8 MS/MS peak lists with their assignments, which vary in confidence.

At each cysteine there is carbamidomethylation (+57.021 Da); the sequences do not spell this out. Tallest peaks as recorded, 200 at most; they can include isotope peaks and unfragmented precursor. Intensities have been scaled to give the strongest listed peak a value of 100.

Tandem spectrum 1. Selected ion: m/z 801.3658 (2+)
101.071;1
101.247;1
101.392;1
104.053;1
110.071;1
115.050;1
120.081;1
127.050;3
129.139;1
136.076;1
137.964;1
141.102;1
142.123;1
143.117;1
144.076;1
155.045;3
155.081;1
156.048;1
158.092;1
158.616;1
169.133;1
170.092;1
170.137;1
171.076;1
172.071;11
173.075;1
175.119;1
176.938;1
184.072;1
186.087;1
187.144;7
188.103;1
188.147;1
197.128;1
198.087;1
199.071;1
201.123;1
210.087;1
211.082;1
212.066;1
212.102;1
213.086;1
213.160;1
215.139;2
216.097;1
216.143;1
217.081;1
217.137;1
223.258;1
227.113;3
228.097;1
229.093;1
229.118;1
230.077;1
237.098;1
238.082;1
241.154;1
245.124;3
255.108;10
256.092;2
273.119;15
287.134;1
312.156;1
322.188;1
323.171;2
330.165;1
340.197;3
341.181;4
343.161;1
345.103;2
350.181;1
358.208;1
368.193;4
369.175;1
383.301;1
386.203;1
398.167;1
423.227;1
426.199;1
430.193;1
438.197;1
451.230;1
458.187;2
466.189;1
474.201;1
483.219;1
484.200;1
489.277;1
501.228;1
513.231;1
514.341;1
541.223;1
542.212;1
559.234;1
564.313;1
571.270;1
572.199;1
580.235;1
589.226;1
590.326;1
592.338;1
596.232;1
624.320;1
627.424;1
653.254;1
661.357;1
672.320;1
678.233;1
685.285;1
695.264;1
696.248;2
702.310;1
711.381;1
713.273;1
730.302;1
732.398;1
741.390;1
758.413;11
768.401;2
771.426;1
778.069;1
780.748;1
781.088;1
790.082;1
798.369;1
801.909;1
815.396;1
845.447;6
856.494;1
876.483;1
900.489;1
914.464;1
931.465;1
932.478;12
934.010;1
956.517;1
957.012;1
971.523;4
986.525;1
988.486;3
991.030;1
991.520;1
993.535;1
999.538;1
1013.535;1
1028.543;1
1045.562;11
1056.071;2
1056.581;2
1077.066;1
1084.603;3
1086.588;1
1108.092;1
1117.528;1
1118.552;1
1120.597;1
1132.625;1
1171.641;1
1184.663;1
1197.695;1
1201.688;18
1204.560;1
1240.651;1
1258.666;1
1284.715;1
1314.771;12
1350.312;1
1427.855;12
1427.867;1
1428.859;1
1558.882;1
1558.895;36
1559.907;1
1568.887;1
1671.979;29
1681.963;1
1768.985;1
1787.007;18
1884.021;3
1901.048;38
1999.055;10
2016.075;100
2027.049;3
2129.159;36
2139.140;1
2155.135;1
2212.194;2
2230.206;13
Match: (-17.03)-QTGQSEGYGFLEFR - 90%
Fragment annotation: imm(Q) 101.07; imm(F) 120.08; imm(Y) 136.08; y(1)-NH3 158.09; y(1) 175.12; b(2) 213.09; y(2) 322.19; b(4) 398.17; y(3) 451.23; y(4) 564.31; b(6)-H2O 596.23; b(7)-H2O 653.25; y(5) 711.38; y(6) 768.40; y(7) 931.47; y(8) 988.49; y(9) 1117.53; y(10) 1204.56

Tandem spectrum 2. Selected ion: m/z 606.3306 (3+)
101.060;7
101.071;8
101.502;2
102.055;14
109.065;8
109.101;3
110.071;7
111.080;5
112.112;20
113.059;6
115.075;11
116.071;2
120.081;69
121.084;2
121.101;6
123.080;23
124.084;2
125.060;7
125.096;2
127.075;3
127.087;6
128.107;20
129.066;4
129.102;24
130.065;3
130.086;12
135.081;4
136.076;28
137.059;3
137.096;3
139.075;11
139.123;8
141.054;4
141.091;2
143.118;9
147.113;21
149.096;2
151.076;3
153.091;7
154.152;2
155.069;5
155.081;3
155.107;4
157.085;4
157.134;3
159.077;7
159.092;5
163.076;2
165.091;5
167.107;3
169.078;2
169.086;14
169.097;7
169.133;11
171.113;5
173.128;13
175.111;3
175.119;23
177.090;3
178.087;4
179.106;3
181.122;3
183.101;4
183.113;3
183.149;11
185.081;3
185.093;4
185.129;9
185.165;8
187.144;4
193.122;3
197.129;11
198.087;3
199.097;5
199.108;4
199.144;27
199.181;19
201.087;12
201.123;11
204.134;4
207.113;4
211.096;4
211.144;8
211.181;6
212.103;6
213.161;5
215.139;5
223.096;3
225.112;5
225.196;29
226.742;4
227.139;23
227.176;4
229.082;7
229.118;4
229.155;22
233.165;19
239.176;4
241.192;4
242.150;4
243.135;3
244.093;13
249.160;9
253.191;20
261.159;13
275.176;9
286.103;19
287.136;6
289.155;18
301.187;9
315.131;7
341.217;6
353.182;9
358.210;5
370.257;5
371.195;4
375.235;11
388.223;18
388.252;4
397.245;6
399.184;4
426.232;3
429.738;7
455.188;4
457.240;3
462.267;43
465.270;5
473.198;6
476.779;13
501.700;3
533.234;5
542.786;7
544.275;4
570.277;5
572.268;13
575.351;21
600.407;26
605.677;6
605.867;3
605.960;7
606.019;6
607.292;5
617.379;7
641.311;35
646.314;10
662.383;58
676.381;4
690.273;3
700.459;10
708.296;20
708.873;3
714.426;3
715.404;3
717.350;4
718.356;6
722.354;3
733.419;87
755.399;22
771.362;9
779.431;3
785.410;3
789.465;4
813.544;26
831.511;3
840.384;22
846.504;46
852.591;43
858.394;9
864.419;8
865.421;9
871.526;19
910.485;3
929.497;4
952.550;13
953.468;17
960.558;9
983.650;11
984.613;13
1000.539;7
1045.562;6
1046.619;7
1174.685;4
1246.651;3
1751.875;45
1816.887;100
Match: AGDASAVAGASILASLSSLR - 99%
Fragment annotation: a(2) 101.07; b(2) 129.07; y(1) 175.12; internal AVA 242.15; b(3) 244.09; a(4) 287.14; b(4) 315.13; y(3)-NH3 358.21; y(3) 375.24; b(6)-H2O 455.19; y(4) 462.27; b(6) 473.20; a(7) 544.28; b(7) 572.27; y(5) 575.35; y(6) 662.38; y(7)-H2O 715.40; y(7) 733.42; b(10) 771.36; b(11)-H2O 840.38; y(8) 846.50; b(11) 858.39; b(12)-H2O 953.47; y(10) 1046.62; y(12) 1174.69

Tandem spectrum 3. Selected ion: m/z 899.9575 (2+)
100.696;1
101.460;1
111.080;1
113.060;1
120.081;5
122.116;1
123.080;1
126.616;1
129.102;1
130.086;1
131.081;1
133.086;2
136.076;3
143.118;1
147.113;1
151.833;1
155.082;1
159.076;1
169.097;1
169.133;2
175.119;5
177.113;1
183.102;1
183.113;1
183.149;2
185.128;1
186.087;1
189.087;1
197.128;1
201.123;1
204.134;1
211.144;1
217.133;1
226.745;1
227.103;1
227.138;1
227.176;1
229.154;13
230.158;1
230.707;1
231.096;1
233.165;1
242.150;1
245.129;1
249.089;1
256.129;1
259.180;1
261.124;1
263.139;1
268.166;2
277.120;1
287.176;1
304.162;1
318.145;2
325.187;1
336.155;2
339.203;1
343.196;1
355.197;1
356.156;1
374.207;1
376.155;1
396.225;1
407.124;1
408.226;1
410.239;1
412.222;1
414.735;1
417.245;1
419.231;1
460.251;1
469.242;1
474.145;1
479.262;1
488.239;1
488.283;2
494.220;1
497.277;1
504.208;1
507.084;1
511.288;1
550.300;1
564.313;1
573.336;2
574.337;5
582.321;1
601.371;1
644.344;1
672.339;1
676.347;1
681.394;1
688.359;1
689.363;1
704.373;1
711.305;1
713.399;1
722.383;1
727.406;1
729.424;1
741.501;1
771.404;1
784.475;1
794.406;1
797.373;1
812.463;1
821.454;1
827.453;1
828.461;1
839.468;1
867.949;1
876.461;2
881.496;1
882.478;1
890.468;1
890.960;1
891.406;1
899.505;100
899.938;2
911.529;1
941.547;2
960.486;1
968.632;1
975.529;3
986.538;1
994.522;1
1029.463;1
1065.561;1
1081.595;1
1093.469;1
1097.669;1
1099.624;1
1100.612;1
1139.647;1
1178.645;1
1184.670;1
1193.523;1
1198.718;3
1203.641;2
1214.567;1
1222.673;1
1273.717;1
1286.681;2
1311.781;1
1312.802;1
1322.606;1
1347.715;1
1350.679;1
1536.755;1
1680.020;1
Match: TSFIM(+15.99)DLVM(+15.99)QLAIER - 99%
Fragment annotation: imm(F) 120.08; y(1) 175.12; b(2) 189.09; y(2) 304.16; b(3)-H2O 318.15; b(3) 336.16; internal IM(+15.99)D 376.16; y(3) 417.25; y(8)-H2O²⁺ 479.26; y(4) 488.28; y(5) 601.37; b(6) 711.31; y(6) 729.42; y(7)-CH4SO 812.46; y(7) 876.46; y(8)-CH4SO 911.53; y(8) 975.53; y(10)-CH4SO 1139.65; y(10) 1203.64; y(11)-CH4SO 1286.68; y(11) 1350.68

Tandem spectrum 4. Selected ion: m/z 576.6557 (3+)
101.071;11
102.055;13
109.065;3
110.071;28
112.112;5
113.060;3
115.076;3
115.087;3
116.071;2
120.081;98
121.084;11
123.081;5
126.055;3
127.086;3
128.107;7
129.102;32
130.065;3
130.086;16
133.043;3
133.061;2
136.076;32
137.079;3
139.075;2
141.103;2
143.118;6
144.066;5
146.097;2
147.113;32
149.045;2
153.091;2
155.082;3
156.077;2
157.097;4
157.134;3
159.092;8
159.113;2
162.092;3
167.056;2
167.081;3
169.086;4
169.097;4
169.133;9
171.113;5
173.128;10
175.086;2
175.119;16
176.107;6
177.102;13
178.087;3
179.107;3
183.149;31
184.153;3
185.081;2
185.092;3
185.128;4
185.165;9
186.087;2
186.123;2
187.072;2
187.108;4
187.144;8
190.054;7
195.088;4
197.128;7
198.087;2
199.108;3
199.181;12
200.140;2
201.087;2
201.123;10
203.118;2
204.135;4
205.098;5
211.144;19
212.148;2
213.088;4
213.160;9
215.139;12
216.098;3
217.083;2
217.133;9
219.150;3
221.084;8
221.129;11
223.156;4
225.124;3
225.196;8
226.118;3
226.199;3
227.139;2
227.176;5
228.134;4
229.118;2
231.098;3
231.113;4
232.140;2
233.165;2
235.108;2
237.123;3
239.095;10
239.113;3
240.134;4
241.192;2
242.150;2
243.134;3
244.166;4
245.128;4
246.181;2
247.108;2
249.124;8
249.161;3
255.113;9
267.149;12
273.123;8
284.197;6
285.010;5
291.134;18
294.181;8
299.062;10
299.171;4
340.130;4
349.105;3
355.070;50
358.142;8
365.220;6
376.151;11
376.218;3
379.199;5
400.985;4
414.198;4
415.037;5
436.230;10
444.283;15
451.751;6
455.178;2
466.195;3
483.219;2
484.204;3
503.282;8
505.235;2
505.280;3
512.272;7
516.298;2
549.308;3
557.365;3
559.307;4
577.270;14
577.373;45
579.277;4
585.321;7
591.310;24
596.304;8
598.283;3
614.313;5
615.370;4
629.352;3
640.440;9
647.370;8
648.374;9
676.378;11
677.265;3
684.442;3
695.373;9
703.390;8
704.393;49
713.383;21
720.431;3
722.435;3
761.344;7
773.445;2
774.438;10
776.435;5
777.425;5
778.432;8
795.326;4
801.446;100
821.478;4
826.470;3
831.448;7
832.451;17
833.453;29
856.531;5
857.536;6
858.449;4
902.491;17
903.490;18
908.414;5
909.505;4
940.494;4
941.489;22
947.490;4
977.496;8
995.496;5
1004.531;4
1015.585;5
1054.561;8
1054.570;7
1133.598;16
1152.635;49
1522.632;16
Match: QGLDSLVITPISQASAK - 90%
Fragment annotation: a(1) 101.07; y(1)-H2O 129.10; y(1)-NH3 130.09; y(1) 147.11; b(2) 186.09; y(2)-H2O 200.14; y(2)-NH3 201.12; b(3) 299.17; y(4) 376.22; b(4) 414.20; y(9)²⁺ 451.75; b(5)-H2O 483.22; b(5)-NH3 484.20; y(6) 591.31; b(6)-H2O 596.30; b(6) 614.31; b(7)-H2O 695.37; y(7) 704.39; b(7) 713.38; y(8) 801.45; b(8) 826.47; y(9) 902.49; y(9) M+1 903.49; b(9)-H2O 909.51; y(10) 1015.59

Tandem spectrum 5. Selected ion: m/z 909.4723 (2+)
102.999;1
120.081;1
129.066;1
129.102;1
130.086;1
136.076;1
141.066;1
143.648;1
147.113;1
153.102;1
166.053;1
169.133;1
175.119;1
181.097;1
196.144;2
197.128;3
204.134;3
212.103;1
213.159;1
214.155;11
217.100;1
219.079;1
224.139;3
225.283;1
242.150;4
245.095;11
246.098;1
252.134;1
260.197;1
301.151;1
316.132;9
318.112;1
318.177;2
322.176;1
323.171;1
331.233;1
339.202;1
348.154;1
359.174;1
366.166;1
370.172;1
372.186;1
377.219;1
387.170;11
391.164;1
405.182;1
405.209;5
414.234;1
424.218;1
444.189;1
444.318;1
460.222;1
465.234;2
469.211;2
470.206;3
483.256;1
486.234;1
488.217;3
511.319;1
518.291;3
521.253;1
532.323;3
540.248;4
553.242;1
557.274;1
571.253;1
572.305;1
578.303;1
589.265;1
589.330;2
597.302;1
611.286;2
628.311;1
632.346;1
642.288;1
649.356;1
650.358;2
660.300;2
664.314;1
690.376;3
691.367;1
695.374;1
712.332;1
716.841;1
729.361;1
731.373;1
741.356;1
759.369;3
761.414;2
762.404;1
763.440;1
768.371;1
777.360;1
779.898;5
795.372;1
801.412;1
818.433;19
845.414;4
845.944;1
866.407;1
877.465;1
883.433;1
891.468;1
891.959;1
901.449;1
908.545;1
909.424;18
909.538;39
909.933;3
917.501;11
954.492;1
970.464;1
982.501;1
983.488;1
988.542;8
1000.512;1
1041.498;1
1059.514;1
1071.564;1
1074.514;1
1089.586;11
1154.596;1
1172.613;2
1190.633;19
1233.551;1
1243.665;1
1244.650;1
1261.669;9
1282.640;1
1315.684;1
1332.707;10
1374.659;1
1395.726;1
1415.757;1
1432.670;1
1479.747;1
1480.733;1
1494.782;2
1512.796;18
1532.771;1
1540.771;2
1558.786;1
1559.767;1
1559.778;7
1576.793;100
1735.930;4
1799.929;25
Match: QIPM(+15.99)AATTAVGATALSNGK - 99%
Fragment annotation: internal GA 129.07; y(1)-H2O 129.10; y(1)-NH3 130.09; y(1) 147.11; y(2) 204.13; a(2) 214.16; internal PM(+15.99)-CO 217.10; internal M(+15.99)A 219.08; b(2)-H2O 224.14; b(2) 242.15; internal PM(+15.99) 245.10; internal PM(+15.99) M+1 246.10; y(3)-NH3 301.15; internal PM(+15.99)A 316.13; y(3) 318.18; b(3)-NH3 322.18; b(3) 339.20; internal LSNG 372.19; internal PM(+15.99)AA 387.17; internal M(+15.99)AAT 391.16; y(4) 405.21; b(4)-NH3 469.21; b(4) 486.23; internal PM(+15.99)AAT 488.22; y(5) 518.29; b(5)-NH3 540.25; b(5) 557.27; y(6)-NH3 572.31; internal PM(+15.99)AATT 589.27; y(6) 589.33; b(6)-NH3 611.29; b(6) 628.31; y(7) 690.38; b(7)-NH3 712.33; b(7) 729.36; y(16)-H2O²⁺ 731.37; y(8) 761.41; y(17)-H2O²⁺ 779.90; y(9)-NH3 801.41; y(9) 818.43; b(9)-H2O 883.43; b(9) 901.45; y(10) 917.50; b(10)-H2O 982.50; b(10)-NH3 983.49; y(11) 988.54; b(10) 1000.51; y(12) 1089.59; y(13)-H2O 1172.61; y(13) 1190.63; y(14)-H2O 1243.67; y(14)-NH3 1244.65; y(14) 1261.67; b(14)-H2O 1282.64; y(15)-NH3 1315.68; y(15) 1332.71; b(15)-H2O 1395.73; y(16) 1479.75; y(17)-CH4SO 1512.80; y(17)-H2O 1558.79; y(17)-NH3 1559.78; y(17) 1576.79

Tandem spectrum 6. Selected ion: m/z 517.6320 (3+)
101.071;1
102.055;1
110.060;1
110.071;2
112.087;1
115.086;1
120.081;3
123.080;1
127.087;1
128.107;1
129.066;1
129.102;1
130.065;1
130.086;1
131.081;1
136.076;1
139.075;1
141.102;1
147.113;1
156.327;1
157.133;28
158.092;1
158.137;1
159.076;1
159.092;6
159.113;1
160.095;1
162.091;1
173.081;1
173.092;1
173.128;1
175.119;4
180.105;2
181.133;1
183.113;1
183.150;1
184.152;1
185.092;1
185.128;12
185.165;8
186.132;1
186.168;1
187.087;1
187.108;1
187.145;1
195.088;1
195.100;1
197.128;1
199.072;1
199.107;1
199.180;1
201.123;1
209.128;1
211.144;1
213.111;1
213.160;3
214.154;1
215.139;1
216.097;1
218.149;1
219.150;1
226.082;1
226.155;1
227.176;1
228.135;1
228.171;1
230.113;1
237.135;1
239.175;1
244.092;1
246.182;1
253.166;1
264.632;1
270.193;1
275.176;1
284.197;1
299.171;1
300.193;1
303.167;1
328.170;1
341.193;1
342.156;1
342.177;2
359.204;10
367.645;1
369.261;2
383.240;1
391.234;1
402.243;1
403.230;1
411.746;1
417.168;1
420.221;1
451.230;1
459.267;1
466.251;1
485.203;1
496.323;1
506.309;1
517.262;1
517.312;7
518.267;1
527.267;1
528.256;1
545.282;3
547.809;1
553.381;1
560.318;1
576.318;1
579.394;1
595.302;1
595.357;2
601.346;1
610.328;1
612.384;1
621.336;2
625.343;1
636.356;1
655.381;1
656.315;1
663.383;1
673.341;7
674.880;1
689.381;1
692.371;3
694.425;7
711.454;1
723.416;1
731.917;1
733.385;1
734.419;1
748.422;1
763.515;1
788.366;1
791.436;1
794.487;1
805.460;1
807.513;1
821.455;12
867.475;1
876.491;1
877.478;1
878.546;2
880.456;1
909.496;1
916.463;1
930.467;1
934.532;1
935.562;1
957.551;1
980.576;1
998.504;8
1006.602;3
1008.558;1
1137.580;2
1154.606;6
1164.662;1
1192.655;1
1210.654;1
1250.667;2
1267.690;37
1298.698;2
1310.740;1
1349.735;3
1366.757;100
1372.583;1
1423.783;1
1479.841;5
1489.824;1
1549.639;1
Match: ALVIRPLDQWPSR - 99%
Fragment annotation: imm(Q) 101.07; imm(R-NH3) 112.09; a(2) 157.13; y(1)-NH3 158.09; a(2) M+1 158.14; imm(W) 159.09; imm(W) M+1 160.10; y(1) 175.12; y(3)²⁺ 180.11; internal PL-CO 183.15; internal PS 185.09; b(2) 185.13; internal LV-CO 185.17; b(2) M+1 186.13; internal LV-CO M+1 186.17; internal PL 211.14; internal LV 213.16; internal DQ-CO 216.10; internal DQ 244.09; y(4)-NH3²⁺ 264.63; internal IR 270.19; b(3) 284.20; y(5)-H2O²⁺ 328.17; y(3)-H2O 341.19; y(3)-NH3 342.18; y(3) 359.20; internal VIR 369.26; y(7)²⁺ 451.23; y(4)-H2O 527.27; y(4)-NH3 528.26; y(4) 545.28; b(5) 553.38; y(10)-H2O²⁺ 625.34; y(5)-NH3 656.32; y(5) 673.34; y(11)-H2O²⁺ 674.88; y(12)-NH3²⁺ 731.92; b(7) 763.52; y(6) 788.37; b(8) 878.55; y(8) 998.50; b(9) 1006.60; y(9)-NH3 1137.58; y(9) 1154.61; y(10)-NH3 1250.67; y(10) 1267.69; y(11)-NH3 1349.74; y(11) 1366.76; y(12) 1479.84

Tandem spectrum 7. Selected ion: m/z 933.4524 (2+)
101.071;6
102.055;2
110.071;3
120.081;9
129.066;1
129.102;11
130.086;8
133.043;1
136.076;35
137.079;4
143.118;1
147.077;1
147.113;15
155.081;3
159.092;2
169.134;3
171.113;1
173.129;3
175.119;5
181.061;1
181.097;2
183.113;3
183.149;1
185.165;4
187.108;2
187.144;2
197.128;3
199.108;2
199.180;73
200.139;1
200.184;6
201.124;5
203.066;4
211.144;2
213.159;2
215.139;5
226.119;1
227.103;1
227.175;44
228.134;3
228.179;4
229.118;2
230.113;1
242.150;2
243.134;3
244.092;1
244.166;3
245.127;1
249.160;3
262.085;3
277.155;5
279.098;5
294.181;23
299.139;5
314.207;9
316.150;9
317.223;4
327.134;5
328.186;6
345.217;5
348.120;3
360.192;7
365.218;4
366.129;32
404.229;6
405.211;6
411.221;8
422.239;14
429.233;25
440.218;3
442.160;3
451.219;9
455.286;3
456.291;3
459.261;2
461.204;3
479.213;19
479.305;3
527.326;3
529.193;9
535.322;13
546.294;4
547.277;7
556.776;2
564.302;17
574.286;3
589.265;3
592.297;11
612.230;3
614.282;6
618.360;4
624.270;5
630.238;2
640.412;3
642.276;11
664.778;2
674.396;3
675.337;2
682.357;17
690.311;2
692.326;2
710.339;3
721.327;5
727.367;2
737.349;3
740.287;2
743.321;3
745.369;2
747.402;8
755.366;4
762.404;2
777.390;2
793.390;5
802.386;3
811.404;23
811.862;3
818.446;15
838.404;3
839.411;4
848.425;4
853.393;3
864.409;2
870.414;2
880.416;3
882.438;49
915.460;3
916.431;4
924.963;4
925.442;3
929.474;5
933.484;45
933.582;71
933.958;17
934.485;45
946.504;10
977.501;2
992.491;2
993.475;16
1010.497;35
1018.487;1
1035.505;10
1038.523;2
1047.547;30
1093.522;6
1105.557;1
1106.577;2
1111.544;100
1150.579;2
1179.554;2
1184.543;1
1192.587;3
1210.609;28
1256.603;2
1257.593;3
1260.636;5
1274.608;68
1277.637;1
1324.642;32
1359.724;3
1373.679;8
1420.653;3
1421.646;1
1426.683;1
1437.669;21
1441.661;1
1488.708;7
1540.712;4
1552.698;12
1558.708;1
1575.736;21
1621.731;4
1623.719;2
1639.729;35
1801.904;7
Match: unknown

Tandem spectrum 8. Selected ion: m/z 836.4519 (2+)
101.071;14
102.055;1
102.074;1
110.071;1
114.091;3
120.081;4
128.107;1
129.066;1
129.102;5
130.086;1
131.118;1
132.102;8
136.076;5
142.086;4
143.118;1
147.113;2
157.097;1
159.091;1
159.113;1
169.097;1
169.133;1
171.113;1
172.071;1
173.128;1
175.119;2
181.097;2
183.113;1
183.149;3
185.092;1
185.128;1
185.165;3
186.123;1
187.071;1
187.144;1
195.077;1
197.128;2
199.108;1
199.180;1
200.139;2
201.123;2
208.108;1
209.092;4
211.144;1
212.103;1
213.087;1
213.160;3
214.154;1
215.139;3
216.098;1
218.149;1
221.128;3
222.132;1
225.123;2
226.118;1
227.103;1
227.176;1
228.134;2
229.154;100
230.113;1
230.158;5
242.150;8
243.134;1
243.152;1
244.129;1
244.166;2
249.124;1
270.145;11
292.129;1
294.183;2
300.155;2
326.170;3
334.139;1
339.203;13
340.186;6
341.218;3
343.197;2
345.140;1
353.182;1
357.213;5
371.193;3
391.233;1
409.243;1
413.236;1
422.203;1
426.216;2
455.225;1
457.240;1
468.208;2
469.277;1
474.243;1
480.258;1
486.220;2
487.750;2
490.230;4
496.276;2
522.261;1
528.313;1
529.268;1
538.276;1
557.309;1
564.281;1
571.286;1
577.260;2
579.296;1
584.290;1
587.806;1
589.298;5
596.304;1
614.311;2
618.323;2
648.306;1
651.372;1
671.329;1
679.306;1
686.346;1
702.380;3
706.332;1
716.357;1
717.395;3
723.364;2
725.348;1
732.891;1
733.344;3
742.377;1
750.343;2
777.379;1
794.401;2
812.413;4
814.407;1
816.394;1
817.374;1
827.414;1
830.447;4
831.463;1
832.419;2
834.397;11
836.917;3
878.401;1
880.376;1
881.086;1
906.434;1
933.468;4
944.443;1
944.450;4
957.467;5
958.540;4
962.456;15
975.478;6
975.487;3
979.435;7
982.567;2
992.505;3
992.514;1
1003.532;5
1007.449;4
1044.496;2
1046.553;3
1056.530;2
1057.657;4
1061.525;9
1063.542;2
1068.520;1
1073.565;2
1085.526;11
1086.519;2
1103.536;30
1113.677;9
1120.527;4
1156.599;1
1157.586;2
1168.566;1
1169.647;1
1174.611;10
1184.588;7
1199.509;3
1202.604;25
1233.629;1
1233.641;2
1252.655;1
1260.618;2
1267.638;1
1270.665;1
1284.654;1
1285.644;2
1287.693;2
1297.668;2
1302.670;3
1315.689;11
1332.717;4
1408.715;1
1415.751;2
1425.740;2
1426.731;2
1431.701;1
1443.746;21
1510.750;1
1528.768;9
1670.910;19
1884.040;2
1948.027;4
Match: unassigned

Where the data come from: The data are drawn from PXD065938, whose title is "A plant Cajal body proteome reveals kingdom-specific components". Origin (species): Nicotiana benthamiana. Digested with trypsin. These are deconvoluted peaks, so an ion of higher charge, the precursor included, can appear at its 1+ m/z.